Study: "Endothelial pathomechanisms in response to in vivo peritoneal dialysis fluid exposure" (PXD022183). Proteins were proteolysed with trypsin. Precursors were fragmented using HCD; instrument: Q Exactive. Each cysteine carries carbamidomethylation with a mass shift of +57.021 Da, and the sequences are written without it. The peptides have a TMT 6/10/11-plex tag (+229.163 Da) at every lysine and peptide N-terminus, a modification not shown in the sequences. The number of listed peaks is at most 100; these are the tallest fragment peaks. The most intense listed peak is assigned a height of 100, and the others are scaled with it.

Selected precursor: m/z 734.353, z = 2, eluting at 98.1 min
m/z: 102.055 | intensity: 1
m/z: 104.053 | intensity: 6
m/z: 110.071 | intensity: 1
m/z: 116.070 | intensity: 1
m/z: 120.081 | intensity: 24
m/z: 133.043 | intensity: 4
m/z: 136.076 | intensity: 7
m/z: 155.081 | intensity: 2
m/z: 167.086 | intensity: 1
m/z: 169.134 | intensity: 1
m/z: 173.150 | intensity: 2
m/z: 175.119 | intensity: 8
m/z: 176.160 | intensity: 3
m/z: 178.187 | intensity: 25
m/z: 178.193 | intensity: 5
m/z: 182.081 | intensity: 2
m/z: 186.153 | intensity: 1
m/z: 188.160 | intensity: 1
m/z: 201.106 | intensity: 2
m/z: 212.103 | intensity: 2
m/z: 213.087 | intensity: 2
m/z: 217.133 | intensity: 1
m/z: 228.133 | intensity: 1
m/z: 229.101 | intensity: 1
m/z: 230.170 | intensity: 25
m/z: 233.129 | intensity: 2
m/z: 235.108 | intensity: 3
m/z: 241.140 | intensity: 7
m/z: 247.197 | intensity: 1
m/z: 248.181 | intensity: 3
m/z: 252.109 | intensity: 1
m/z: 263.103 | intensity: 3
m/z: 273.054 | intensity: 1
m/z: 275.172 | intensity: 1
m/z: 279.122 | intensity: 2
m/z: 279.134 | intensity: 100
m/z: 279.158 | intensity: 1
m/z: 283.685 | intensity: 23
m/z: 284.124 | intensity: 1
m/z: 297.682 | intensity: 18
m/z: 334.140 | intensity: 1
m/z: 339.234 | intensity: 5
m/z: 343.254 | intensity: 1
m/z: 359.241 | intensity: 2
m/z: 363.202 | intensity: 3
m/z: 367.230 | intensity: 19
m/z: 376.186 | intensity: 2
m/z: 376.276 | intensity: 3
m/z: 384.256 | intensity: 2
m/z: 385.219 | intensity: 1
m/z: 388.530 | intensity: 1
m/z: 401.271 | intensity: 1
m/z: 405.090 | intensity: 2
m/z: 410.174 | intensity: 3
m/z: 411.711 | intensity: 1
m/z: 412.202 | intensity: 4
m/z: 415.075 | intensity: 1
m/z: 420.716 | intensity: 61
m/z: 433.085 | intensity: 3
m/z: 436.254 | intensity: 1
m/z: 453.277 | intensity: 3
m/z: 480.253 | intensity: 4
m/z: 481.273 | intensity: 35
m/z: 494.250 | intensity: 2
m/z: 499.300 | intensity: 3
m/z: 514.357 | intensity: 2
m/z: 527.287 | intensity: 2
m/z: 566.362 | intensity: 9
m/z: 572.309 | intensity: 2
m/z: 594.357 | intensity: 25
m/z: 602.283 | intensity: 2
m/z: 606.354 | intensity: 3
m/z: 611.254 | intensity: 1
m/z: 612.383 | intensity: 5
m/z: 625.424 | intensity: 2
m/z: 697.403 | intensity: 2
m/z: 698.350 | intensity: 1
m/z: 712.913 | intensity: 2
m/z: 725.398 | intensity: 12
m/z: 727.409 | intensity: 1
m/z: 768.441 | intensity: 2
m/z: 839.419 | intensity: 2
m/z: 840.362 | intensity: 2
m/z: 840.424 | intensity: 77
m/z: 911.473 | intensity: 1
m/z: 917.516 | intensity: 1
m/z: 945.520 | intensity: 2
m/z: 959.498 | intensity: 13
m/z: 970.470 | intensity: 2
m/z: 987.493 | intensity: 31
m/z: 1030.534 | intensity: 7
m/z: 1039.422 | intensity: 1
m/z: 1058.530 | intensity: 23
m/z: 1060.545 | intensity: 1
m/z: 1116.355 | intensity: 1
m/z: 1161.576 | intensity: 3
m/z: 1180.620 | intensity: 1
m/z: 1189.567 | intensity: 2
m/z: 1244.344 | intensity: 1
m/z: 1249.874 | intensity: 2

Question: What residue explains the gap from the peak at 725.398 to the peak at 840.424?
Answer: The difference is 115.026, which corresponds to aspartate (D), residue mass 115.027.

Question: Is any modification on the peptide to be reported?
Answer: No modification to report.

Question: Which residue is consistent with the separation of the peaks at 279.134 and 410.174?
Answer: For a gap of 131.040, the match is methionine (M), with residue mass 131.040.

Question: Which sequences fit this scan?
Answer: HNIMDFAMPY
Certainty: confident, 99%

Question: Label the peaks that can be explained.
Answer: 182.081: y1; 279.134: y2; 410.174: y3; 367.230: b1; 481.273: b2; 594.357: b3; 725.398: b4; 840.424: b5; 420.716: b5++; 987.493: b6; 494.250: b6++; 1058.530: b7; 1189.567: b8; 411.711: b5-H2O++; 412.202: b5-NH3++; 970.470: b6-NH3; 339.234: a1; 453.277: a2; 566.362: a3; 697.403: a4; 959.498: a6; 1030.534: a7; 1161.576: a8; 201.106: internal-MP-CO; 228.133: internal-NI; 229.101: internal-MP; 235.108: internal-DF-CO; 263.103: internal-DF; 334.140: internal-DFA; 104.053: immonium M; 110.071: immonium H; 120.081: immonium F; 136.076: immonium Y; 230.170: cleaved tag